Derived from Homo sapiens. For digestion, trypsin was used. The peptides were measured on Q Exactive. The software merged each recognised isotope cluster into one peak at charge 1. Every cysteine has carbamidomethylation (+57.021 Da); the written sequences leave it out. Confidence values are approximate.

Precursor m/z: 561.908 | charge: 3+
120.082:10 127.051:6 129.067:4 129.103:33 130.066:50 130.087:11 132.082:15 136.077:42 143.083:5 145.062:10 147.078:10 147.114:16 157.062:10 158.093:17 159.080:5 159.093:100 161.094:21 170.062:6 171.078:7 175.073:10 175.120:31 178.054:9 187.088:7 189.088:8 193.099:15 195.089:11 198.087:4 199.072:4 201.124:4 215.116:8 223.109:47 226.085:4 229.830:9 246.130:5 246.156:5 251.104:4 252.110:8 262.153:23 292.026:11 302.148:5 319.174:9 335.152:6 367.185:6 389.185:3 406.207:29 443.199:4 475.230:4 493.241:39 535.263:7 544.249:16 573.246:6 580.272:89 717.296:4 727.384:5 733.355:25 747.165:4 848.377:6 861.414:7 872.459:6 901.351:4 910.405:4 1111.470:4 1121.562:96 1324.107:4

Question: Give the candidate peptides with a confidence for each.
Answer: SYGQHGSGSGWSSSSGR (confidence 99%)

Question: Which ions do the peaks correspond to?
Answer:
- imm(W), 159.093
- y6, 580.272
- a2, 223.109
- imm(Y), 136.077
- y5, 493.241
- y1, 175.120
- y4, 406.207
- y1-NH3, 158.093
- HG internal, 195.089
- SS internal, 175.073
- SS-CO internal, 147.078
- SS-H2O internal, 157.062
- GS internal, 145.062
- y3, 319.174
- y2-NH3, 215.116
- b5, 573.246
- GS-H2O internal, 127.051
- y3-NH3, 302.148
- b10-NH3, 901.351
- b7, 717.296
- y12, 1111.470
- y9, 910.405
- b2, 251.104
- y5-H2O, 475.230
- y4-NH3, 389.185

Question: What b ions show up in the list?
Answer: b2, b5 and b7.

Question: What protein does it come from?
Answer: Hornerin (HRNR, Q86YZ3), residues 1374 to 1390.

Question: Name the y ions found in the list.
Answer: y1, y3, y4, y5, y6, y9 and y12.

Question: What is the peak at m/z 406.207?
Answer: The annotation at m/z 406.207 is y4, which stands for the last 4 residues (SSGR), charge 1+.